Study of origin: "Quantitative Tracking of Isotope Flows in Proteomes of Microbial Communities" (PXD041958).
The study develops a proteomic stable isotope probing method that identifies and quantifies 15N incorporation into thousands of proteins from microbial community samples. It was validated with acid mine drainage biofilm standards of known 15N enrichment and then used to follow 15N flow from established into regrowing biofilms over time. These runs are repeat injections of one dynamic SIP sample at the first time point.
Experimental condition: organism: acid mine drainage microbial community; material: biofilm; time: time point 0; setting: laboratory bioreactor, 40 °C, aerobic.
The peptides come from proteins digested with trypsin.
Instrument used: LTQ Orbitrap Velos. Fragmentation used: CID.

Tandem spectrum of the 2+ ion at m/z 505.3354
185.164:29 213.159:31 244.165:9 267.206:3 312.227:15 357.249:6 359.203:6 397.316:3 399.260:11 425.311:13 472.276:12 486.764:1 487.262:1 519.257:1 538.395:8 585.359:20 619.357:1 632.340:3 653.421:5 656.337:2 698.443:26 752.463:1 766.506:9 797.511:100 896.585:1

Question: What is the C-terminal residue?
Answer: Lysine (K)

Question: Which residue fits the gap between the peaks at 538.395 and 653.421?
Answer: The residue mass of aspartate (D) is 115.027, which matches the gap of 115.026.

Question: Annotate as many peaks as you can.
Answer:
797.511: y7
213.159: b2
185.164: a2
698.443: y6
585.359: y5
312.227: b3
425.311: b4
472.276: y4
399.260: y7 2+
766.506: b7
244.165: y2
538.395: b5
357.249: y3
653.421: b6
397.316: a4
896.585: y8

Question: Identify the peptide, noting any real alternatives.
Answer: LVVLLDLPK
P(correct): 99%
Lower-ranked matches: n/a

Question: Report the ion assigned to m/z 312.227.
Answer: The ion b3 gives the peak at m/z 312.227; it corresponds to the first 3 residues (LVV), charge 1+.

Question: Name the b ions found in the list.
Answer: b2, b3, b4, b5, b6 and b7.